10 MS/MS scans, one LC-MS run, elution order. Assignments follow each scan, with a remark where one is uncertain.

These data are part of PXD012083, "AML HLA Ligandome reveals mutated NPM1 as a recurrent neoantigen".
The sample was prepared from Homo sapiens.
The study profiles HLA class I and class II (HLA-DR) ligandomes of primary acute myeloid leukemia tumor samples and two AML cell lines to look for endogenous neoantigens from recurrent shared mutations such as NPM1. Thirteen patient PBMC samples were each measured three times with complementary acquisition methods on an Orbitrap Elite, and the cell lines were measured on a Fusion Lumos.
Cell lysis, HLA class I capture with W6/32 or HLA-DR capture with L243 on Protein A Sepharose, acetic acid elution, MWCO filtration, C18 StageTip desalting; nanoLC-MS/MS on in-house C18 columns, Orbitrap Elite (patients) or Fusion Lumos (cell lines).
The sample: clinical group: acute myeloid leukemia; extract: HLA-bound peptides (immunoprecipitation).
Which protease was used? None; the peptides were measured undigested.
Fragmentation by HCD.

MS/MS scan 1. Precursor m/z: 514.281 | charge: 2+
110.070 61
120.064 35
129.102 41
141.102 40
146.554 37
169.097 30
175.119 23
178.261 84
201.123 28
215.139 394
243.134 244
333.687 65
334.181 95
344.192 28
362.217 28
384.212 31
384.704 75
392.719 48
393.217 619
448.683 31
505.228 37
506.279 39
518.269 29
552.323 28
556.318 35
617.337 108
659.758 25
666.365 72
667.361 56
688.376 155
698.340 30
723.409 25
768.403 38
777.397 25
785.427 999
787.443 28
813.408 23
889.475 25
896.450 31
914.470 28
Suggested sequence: IEPAVRGANT (0.98)
Modified residues: none
Calculated monoisotopic mass: 1026.5458 Da
Identified fragments: 120.06 -> y1+; 141.10 -> internal-PA-CO; 169.10 -> internal-PA; 215.14 -> a2+; 243.13 -> b2+; 384.21 -> y8-H2O++; 384.70 -> y8-NH3++; 393.22 -> y8++; 518.27 -> y5+; 552.32 -> internal-PAVRGA; 617.34 -> y6+; 688.38 -> y7+; 723.41 -> b7+; 768.40 -> y8-NH3+; 785.43 -> y8+; 914.47 -> y9+

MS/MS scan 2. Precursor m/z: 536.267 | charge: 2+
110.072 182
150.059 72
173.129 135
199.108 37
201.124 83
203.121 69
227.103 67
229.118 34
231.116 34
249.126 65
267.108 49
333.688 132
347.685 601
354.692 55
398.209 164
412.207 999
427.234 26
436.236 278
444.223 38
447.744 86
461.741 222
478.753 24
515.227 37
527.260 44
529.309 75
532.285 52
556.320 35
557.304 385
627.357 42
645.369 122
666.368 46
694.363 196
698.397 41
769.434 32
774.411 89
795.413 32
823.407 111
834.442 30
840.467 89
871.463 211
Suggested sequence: DRTAIHEVM (0.99)
Modified residues: none
Calculated monoisotopic mass: 1070.5179 Da
Identified fragments: 110.07 -> H immonium; 150.06 -> y1+; 201.12 -> internal-EV-CO; 229.12 -> internal-EV; 231.12 -> y2-H2O+; 249.13 -> y2+; 267.11 -> internal-HE; 347.69 -> b6++; 412.21 -> b7++; 444.22 -> b4+; 461.74 -> b8++; 478.75 -> y8++; 515.23 -> y4+; 527.26 -> parent-H2O++; 529.31 -> a5+; 557.30 -> b5+; 666.37 -> a6+; 694.36 -> b6+; 795.41 -> a7+; 823.41 -> b7+

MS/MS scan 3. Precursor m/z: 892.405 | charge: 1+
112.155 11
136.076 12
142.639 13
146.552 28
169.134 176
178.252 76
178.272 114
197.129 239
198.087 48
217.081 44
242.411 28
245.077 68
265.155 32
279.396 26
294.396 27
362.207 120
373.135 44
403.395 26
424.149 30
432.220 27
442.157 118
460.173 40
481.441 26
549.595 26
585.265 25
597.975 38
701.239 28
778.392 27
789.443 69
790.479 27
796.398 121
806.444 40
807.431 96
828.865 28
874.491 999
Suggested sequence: DEQSAPVF (0.90)
Modified residues: none
Calculated monoisotopic mass: 891.3974 Da
Identified fragments: 217.08 -> a2+; 245.08 -> b2+; 265.16 -> y2+; 362.21 -> y3+; 373.14 -> b3+; 442.16 -> b4-H2O+; 460.17 -> b4+

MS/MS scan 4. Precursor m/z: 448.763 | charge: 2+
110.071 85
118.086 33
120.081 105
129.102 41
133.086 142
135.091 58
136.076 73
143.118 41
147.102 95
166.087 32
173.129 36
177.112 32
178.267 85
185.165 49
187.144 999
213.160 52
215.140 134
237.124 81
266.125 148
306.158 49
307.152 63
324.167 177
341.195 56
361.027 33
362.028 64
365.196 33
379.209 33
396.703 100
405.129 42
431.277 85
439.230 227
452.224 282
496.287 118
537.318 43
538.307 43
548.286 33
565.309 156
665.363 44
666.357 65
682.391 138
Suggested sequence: TLSVHQLV (0.85)
Modified residues: none
Calculated monoisotopic mass: 895.5127 Da
Identified fragments: 110.07 -> H immonium; 118.09 -> y1+; 187.14 -> a2+; 213.16 -> y2-H2O+; 215.14 -> b2+; 306.16 -> internal-SVH-H2O; 324.17 -> internal-SVH; 365.20 -> internal-VHQ; 379.21 -> internal-HQL; 452.22 -> internal-SVHQ; 496.29 -> y4+; 538.31 -> b5+; 665.36 -> y6-NH3+; 666.36 -> b6+; 682.39 -> y6+

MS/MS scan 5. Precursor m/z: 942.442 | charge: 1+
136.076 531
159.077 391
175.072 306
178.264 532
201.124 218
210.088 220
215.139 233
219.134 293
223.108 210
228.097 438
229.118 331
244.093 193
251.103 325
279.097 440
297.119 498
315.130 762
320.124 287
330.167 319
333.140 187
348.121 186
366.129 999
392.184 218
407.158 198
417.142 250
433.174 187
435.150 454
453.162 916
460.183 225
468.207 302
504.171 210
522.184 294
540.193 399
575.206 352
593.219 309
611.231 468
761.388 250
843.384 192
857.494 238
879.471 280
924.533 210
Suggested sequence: ASSSYDLTV (0.90)
Modified residues: none
Calculated monoisotopic mass: 941.4342 Da
Identified fragments: 136.08 -> Y immonium; 159.08 -> b2+; 201.12 -> y2-H2O+; 219.13 -> y2+; 315.13 -> b4-H2O+; 330.17 -> internal-DLT; 333.14 -> b4+; 348.12 -> internal-SYD-H2O; 366.13 -> internal-SYD; 392.18 -> internal-YDL; 453.16 -> internal-SSYD; 593.22 -> b6-H2O+; 611.23 -> b6+

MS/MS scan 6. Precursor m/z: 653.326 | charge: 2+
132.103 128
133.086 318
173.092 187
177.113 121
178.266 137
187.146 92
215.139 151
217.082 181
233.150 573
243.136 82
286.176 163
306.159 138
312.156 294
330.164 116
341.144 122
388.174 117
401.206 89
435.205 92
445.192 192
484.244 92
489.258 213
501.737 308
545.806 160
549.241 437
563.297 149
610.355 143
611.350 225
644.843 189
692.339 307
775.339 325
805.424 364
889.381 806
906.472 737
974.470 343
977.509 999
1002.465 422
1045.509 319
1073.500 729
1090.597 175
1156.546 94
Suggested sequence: DRYNPENLATL (0.99)
Modified residues: none
Calculated monoisotopic mass: 1304.6361 Da
Identified fragments: 132.10 -> y1+; 173.09 -> internal-AT; 215.14 -> y2-H2O+; 233.15 -> y2+; 286.18 -> y3-H2O+; 341.14 -> internal-NPE; 388.17 -> b6++; 435.21 -> b3+; 445.19 -> b7++; 501.74 -> b8++; 549.24 -> b4+; 775.34 -> b6+; 889.38 -> b7+; 974.47 -> a8+; 1002.47 -> b8+; 1045.51 -> a9+; 1073.50 -> b9+; 1156.55 -> b10-H2O+

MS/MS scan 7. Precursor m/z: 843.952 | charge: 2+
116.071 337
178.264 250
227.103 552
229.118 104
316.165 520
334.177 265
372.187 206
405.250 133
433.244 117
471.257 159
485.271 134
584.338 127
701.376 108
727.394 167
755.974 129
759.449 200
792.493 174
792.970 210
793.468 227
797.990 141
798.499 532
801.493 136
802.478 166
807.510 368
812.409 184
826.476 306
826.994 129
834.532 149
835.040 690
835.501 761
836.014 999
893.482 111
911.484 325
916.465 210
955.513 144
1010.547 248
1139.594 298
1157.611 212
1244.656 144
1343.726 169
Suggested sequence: FSVVPSPKVSDTVVEP (0.90)
Modified residues: none
Calculated monoisotopic mass: 1685.8876 Da
Identified fragments: 116.07 -> y1+; 227.10 -> y2-H2O+; 316.17 -> b3-H2O+; 334.18 -> b3+; 405.25 -> a4+; 433.24 -> b4+; 955.51 -> y9-H2O+; 1139.59 -> y11-H2O+; 1157.61 -> y11+; 1244.66 -> b12+; 1343.73 -> b13+

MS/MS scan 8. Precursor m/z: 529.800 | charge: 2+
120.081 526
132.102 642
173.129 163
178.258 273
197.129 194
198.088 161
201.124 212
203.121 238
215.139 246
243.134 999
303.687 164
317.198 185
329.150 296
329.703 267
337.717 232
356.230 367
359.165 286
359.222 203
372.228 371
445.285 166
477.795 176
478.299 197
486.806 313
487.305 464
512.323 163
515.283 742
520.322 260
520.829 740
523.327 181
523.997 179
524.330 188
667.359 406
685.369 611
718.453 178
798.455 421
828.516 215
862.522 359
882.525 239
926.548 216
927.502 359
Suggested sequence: KNIPMTLEL (0.80)
Identified fragments: 132.10 -> y1+; 243.13 -> y2-H2O+; 356.23 -> b3+; 667.36 -> b6-H2O+; 685.37 -> b6+; 798.46 -> b7+; 927.50 -> b8+

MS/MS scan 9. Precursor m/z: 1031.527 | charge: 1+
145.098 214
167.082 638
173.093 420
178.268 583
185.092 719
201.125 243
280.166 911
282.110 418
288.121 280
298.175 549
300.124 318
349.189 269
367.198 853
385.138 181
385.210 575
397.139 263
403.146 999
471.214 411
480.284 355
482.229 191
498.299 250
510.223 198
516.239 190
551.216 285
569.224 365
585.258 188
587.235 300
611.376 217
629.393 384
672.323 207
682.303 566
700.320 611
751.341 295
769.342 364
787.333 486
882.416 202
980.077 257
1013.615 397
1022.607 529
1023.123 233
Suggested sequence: TADDPSLSLI (0.98)
Modified residues: none
Calculated monoisotopic mass: 1030.5183 Da
Identified fragments: 145.10 -> a2+; 173.09 -> b2+; 288.12 -> b3+; 385.21 -> internal-PSLS; 403.15 -> b4+; 498.30 -> internal-PSLSL; 569.22 -> b6-H2O+; 587.24 -> b6+; 611.38 -> y6-H2O+; 629.39 -> y6+; 672.32 -> a7+; 682.30 -> b7-H2O+; 700.32 -> b7+; 769.34 -> b8-H2O+

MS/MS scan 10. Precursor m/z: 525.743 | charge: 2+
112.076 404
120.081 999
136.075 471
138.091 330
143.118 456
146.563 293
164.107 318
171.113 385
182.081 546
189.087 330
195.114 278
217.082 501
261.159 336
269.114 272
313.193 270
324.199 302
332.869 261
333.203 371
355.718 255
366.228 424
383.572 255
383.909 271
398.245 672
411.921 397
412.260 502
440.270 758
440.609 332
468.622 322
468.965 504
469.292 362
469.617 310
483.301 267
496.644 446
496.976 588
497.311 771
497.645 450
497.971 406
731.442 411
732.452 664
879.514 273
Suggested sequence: SEFLGFTSY (0.40)
Identified fragments: 120.08 -> F immonium; 136.08 -> Y immonium; 182.08 -> y1+; 189.09 -> a2+; 217.08 -> b2+; 269.11 -> y2+